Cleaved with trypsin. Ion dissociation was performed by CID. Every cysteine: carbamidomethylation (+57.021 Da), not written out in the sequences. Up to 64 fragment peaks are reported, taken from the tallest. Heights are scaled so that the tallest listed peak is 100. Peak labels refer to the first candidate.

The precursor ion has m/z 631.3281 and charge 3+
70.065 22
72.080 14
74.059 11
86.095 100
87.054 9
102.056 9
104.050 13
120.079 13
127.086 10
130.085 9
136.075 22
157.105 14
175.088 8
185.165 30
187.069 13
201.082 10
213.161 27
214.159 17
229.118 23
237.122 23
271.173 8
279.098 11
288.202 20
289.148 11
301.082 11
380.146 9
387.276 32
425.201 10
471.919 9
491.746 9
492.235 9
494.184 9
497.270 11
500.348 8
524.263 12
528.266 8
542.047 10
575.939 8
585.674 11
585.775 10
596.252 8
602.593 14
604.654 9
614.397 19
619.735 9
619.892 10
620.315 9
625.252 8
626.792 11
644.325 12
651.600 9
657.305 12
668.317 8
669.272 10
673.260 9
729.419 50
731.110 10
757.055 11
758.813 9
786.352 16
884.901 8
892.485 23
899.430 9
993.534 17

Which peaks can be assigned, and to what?
- y2 +IR, 288.202
- y3 +V, 387.276
- y4 +I, 500.348
- y5 +N, 614.397
- y6 +D, 729.419
- y7 +Y, 892.485
- y8 +T, 993.534
- y8^2+, 497.270
- b2 +LV, 213.161
- b5 +EEG, 528.266
- b6 +E, 657.305
- b7 +E, 786.352
- b8 +I, 899.430
- y2-NH3, 271.173
- a2, 185.165
- int EG, 187.069
- int VE, 229.118
- int YD, 279.098
- int TYD, 380.146
- int TYDN, 494.184
- immonium V, 72.080
- immonium T, 74.059
- immonium L/I, 86.095
- immonium N, 87.054
- immonium E, 102.056
- immonium Y, 136.075

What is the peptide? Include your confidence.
{"LVEEGEEITYDNIVIR": 0.99}